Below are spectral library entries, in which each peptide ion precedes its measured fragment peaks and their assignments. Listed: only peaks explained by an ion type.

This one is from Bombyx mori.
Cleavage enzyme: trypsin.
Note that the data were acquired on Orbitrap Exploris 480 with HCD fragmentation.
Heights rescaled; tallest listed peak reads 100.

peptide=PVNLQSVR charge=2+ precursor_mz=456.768
<peaks>
[101.072]=7 (imm. Q)
[169.135]=94 (a2)
[175.121]=18 (y1)
[197.130]=23 (b2)
[311.176]=13 (b3)
[361.224]=8 (y3)
[472.256]=4 (y4-NH3)
[489.283]=14 (y4)
[602.367]=20 (y5)
[699.385]=9 (y6-NH3)
[716.410]=100 (y6)
[798.459]=4 (y7-NH3)
[815.480]=41 (y7)
</peaks>
Assignment confidence: 0.99

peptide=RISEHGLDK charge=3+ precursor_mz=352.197
<peaks>
[112.088]=9 (imm. R-NH3)
[129.103]=100 (y1-H2O)
[130.087]=56 (y1-NH3)
[147.114]=55 (y1)
[262.141]=25 (y2)
[312.169]=40 (b5(2+))
[340.680]=28 (b6(2+))
[357.225]=9 (b3)
[423.203]=13 (int. HGLD)
[432.251]=20 (y4)
[454.735]=13 (b8(2+))
[458.276]=31 (a4)
[486.270]=69 (b4)
[680.355]=11 (b6)
</peaks>
Assignment confidence: 0.90

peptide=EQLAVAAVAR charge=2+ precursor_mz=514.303
<peaks>
[143.119]=8 (int. AV-CO)
[157.135]=5 (int. LA-CO)
[158.094]=5 (y1-NH3)
[171.114]=9 (int. AV)
[175.120]=31 (y1)
[185.129]=7 (int. LA)
[229.132]=10 (y2-NH3)
[230.116]=4 (a2)
[240.099]=63 (b2-H2O)
[242.151]=17 (int. QL)
[246.157]=9 (y2)
[258.111]=52 (b2)
[313.187]=9 (int. QLA)
[328.199]=5 (y3-NH3)
[341.222]=3 (int. VAAV)
[345.226]=9 (y3)
[353.184]=64 (b3-H2O)
[371.195]=8 (b3)
[399.239]=3 (y4-NH3)
[416.264]=22 (y4)
[424.222]=20 (b4-H2O)
[442.230]=4 (b4)
[470.274]=3 (y5-NH3)
[487.302]=96 (y5)
[523.290]=3 (b5-H2O)
[586.373]=86 (y6)
[657.409]=100 (y7)
[770.493]=87 (y8)
[881.526]=5 (y9-NH3)
</peaks>
Assignment confidence: 0.99

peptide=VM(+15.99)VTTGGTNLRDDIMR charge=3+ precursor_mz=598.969
<peaks>
[175.121]=35 (y1)
[183.114]=28 (b2-CH4SO)
[219.118]=19 (a2)
[247.113]=70 (b2)
[318.184]=22 (a3)
[346.182]=8 (b3)
[419.247]=32 (y3)
[534.275]=12 (y4)
[577.637]=7 (precursor-CH4SO(3+))
[624.316]=21 (y11(2+))
[674.841]=39 (y12(2+))
[725.364]=85 (y13(2+))
[766.392]=7 (y14-NH3(2+))
[774.900]=100 (y14(2+))
[816.417]=14 (y15-CH4SO(2+))
[848.417]=7 (y15(2+))
[1015.516]=9 (y8-NH3)
</peaks>
Assignment confidence: 0.99

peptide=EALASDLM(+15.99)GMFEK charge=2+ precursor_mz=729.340
<peaks>
[157.135]=29 (int. AL-CO)
[159.077]=5 (int. AS)
[173.093]=54 (a2)
[183.078]=31 (b2-H2O)
[185.130]=25 (int. AL)
[201.088]=100 (b2)
[258.147]=9 (y2-H2O)
[276.159]=8 (y2)
[296.163]=37 (b3-H2O)
[314.173]=27 (b3)
[367.202]=9 (b4-H2O)
[423.227]=23 (y3)
[554.271]=7 (y4)
[611.290]=29 (y5)
[694.329]=14 (y6-CH4SO)
[758.326]=17 (y6)
[807.412]=14 (y7-CH4SO)
[871.409]=15 (y7)
[922.437]=15 (y8-CH4SO)
[986.439]=15 (y8)
[1009.473]=39 (y9-CH4SO)
[1073.471]=39 (y9)
[1080.510]=29 (y10-CH4SO)
[1144.509]=31 (y10)
[1257.589]=6 (y11)
</peaks>
Assignment confidence: 0.99

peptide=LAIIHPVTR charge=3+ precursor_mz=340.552
<peaks>
[110.072]=71 (imm. H)
[112.088]=2 (imm. R-NH3)
[157.135]=38 (a2)
[158.094]=3 (y1-NH3)
[169.135]=4 (int. PV-CO)
[175.120]=17 (y1)
[183.114]=2 (int. VT-H2O)
[185.130]=21 (b2)
[197.130]=2 (int. PV)
[199.182]=8 (int. II-CO)
[201.126]=2 (int. VT)
[223.157]=7 (int. IH-CO)
[227.177]=7 (int. II)
[228.137]=3 (y4-NH3(2+))
[236.649]=6 (y4(2+))
[251.152]=15 (int. IH)
[259.143]=4 (y2-NH3)
[276.169]=5 (y2)
[296.173]=5 (y5-H2O(2+))
[298.215]=2 (b3)
[305.179]=26 (y5(2+))
[361.723]=4 (y6(2+))
[364.238]=6 (int. IIH)
[375.238]=7 (y3)
[418.269]=6 (y7(2+))
[435.272]=3 (int. AIIH)
[453.782]=3 (y8(2+))
[455.264]=7 (y4-NH3)
[472.291]=100 (y4)
[591.340]=2 (y5-H2O)
[609.351]=29 (y5)
[722.436]=15 (y6)
</peaks>
Assignment confidence: 0.99